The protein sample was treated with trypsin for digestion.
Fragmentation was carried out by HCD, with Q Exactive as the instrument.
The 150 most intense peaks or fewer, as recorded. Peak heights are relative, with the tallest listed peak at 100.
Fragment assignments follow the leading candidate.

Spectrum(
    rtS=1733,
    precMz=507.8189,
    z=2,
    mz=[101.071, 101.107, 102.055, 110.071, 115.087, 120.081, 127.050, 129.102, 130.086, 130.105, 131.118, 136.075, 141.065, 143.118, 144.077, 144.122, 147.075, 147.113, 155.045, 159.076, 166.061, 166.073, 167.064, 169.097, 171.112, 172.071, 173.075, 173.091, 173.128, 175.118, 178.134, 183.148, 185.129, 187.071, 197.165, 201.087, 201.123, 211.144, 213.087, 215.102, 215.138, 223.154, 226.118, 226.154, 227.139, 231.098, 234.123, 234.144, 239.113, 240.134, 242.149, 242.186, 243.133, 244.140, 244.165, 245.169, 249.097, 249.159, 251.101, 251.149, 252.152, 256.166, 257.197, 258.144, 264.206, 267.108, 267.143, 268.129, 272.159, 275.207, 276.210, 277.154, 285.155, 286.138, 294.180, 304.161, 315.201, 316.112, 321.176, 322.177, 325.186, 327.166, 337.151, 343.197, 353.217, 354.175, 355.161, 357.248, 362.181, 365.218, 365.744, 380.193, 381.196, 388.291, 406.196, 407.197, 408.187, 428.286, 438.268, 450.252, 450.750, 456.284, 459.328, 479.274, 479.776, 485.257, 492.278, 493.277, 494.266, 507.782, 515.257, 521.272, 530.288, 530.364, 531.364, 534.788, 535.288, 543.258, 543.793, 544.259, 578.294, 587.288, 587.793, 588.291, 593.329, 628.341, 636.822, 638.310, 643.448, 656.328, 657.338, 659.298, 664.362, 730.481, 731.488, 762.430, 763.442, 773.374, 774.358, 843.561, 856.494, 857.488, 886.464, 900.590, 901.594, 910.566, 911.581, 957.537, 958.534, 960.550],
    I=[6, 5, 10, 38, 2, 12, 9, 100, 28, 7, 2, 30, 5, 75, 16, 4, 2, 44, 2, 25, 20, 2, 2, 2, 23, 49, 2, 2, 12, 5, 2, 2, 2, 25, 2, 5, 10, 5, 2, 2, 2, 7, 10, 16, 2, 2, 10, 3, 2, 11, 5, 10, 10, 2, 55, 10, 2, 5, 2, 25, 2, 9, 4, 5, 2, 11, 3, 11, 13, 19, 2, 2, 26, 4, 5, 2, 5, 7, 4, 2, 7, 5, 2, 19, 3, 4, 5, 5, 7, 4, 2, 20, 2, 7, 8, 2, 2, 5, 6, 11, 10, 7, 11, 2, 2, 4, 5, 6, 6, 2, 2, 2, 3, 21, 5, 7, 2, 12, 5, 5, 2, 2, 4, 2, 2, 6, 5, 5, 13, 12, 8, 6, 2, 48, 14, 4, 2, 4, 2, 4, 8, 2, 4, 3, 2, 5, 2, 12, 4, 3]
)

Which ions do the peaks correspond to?
147.113 is y1, 275.207 is y2, 388.291 is y3, 459.328 is y4, 530.364 is y5, 643.448 is y6, 730.481 is y7, 365.744 is y7++, 843.561 is y8, 900.590 is y9, 172.071 is b2, 285.155 is b3, 129.102 is y1-H2O, 130.086 is y1-NH3, 257.197 is y2-H2O, 155.045 is b2-NH3, 267.143 is b3-H2O, 268.129 is b3-NH3, 354.175 is b4-H2O, 355.161 is b4-NH3, 144.077 is a2, 240.134 is internal GLS-H2O, 256.166 is internal LAA, 258.144 is internal GLS, 272.159 is internal SLA, 343.197 is internal SLAA, 101.107 is Imm-K, 130.105 is y1-H2O isotope, 173.075 is b2 isotope, 276.210 is y2 isotope, 531.364 is y5 isotope, 731.488 is y7 isotope, 901.594 is y9 isotope

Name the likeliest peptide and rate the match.
NGLSLAALKK
Chance of being right: 0.99
Runners-up: -

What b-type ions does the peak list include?
b2 and b3.

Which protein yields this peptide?
Histone H1.5 (H1-5, P16401), residues 58 to 67.

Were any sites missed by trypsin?
n = 1; after K9.

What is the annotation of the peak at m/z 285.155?
m/z 285.155 is b3: the first 3 residues (NGL), charge 1+.